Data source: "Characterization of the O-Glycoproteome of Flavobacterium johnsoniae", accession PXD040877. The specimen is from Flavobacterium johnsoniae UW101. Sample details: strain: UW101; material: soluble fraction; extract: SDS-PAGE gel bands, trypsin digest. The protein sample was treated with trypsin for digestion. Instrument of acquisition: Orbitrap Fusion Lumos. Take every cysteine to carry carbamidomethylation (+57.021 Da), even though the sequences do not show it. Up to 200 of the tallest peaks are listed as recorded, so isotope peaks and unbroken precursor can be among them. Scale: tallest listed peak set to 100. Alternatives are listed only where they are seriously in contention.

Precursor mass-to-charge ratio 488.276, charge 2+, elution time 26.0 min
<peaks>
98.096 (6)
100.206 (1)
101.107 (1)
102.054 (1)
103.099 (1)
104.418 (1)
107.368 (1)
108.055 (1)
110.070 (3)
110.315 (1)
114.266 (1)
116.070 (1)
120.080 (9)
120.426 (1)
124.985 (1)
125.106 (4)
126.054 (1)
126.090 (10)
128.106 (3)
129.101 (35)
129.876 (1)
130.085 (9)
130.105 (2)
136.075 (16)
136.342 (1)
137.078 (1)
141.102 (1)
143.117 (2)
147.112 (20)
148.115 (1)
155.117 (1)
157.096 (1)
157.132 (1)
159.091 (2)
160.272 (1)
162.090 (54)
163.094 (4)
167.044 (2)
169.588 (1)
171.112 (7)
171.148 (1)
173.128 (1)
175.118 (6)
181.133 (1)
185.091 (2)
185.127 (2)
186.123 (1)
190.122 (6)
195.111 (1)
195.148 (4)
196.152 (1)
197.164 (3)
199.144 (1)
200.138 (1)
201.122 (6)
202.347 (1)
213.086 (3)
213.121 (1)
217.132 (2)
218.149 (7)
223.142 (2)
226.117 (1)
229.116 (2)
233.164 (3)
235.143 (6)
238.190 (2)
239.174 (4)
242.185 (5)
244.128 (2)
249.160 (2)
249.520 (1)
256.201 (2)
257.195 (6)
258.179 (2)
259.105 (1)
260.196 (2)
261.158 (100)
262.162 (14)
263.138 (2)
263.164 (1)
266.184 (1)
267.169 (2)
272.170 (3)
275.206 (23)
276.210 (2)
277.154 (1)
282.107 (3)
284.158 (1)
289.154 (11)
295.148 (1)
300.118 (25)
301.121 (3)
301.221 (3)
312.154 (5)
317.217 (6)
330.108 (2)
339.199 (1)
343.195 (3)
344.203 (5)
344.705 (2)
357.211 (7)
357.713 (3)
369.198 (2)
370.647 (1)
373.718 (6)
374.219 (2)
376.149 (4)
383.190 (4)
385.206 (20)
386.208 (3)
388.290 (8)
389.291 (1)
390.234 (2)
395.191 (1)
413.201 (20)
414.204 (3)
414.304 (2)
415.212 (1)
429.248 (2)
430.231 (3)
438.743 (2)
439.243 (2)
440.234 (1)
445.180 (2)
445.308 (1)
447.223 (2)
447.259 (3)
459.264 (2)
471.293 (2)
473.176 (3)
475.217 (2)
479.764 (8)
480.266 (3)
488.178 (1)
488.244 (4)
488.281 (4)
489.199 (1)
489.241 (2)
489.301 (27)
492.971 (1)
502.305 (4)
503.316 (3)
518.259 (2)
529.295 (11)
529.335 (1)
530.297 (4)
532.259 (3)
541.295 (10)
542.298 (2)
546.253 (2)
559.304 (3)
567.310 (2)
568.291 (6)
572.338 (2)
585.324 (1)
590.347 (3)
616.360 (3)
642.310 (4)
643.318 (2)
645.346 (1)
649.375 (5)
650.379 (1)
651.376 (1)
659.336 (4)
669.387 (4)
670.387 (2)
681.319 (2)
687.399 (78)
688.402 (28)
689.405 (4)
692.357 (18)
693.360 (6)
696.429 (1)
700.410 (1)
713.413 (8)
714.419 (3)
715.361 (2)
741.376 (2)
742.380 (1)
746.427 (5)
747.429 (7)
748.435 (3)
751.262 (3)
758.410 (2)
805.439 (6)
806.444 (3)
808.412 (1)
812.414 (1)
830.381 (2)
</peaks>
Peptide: (ac)-KIYPDVAK (0.90)
Mods: acetylation on the N-terminus
Formula: C46H74N10O13
Bond coverage: 6 of 7
Organism: Flavobacterium johnsoniae
Neutral mass: 974.537 Da
Residues whose order the peaks leave open: P4-D5
Peak labels:
  129.101 y1-H2O
  147.112 y1
  692.357 y6
  136.075 immonium Y
  529.295 y5
  130.085 y1-NH3
  479.764 prec-NH3^2+
  171.112 b1
  218.149 y2
  805.439 y7
  317.217 y3
  693.360 y6 13C
  201.122 y2-NH3
  642.310 b5-NH3
  530.297 y5 13C
  659.336 b5
  430.231 b3-NH3
  447.259 b3
  806.444 y7 13C
  480.266 prec-NH3^2+ 13C
  143.117 a1
  267.169 b2-NH3
  741.376 b6-NH3
  429.248 b3-H2O
  130.105 y1-H2O 13C
  256.201 a2
  758.410 b6
  643.318 b5-NH3 13C
  812.414 b7-NH3
  101.107 immonium K
  200.138 y2-H2O
  742.380 b6-NH3 13C
  266.184 b2-H2O
  148.115 y1 13C
  137.078 immonium Y 13C